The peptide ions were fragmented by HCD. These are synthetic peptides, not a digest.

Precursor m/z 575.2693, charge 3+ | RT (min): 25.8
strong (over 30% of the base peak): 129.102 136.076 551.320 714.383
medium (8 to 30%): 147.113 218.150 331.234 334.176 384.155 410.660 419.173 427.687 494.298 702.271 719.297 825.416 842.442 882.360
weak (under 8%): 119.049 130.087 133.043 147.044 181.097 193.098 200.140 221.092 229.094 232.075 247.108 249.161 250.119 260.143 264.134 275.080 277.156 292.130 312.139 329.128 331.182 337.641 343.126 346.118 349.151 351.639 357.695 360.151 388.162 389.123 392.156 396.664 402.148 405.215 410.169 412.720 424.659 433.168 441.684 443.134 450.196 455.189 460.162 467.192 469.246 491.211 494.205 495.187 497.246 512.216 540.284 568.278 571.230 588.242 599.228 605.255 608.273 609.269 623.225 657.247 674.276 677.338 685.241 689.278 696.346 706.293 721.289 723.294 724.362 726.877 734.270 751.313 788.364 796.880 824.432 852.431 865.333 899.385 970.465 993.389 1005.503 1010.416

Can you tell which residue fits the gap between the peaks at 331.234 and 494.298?
The difference is 163.064, which corresponds to tyrosine (Y), residue mass 163.063.

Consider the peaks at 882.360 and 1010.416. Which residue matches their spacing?
Here the gap is 128.056, a match for glutamine (Q) with its residue mass of 128.059.

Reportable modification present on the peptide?
Yes, it bears carbamidomethylation on C4.

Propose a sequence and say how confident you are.
MKAC[Carbamidomethyl]NNYQYGYLAK (very high, 99%)

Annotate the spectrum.
136.08 [imm(Y)] | 714.38 [y6] | 551.32 [y5] | 129.10 [y1-H2O] | 825.42 [y7-NH3] | 719.30 [b6] | 218.15 [y2] | 842.44 [y7] | 384.16 [internal-YGY] | 702.27 [b6-NH3] | 331.23 [y3] | 334.18 [internal-GYL] | 147.11 [y1] | 882.36 [b7] | 494.30 [y4] | 441.68 [b7++] | 292.13 [internal-YQ] | 360.15 [b6++] | 260.14 [b2] | 351.64 [b6-NH3++] | 605.26 [b5] | 221.09 [internal-YG] | 232.08 [internal-AC[Carbamidomethyl]] | 130.09 [y1-NH3] | 405.22 [internal-GYLA] | 460.16 [internal-AC[Carbamidomethyl]NN] | 1005.50 [y8] | 200.14 [y2-H2O] | 133.04 [imm(C(cam))] | 491.21 [b4] | 433.17 [b7-NH3++] | 865.33 [b7-NH3] | 1010.42 [b8] | 993.39 [b8-NH3] | 193.10 [internal-YG-CO] | 229.09 [internal-NN] | 331.18 [b3] | 357.70 [y6++] | 788.36 [y13-NH3++] | 389.12 [internal-C[Carbamidomethyl]NN] | 277.16 [internal-YL] | 796.88 [y13++] | 264.13 [internal-YQ-CO] | 512.22 [internal-YQYG] | 392.16 [internal-NNY] | 275.08 [internal-C[Carbamidomethyl]N] | 249.16 [internal-YL-CO] | 346.12 [internal-AC[Carbamidomethyl]N] | 349.15 [internal-QYG]